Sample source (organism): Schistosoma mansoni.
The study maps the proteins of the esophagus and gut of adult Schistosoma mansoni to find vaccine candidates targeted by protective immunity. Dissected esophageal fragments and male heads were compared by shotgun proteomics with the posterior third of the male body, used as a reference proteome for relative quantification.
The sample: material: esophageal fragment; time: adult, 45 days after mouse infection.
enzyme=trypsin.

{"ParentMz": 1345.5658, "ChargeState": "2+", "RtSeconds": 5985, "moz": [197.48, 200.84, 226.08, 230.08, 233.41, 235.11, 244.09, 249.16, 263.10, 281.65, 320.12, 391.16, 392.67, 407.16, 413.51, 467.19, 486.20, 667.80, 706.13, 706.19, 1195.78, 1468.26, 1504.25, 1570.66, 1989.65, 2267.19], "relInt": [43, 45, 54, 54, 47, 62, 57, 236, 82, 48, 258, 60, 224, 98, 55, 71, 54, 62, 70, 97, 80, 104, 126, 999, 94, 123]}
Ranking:
  DFGFFNSDINDLFDNFENEYLD, probability 60%
Neutral mass: 2689.117 Da
Peak identities:
* 235.11 = a2
* 263.10 = b2
* 320.12 = b3
* 467.19 = b4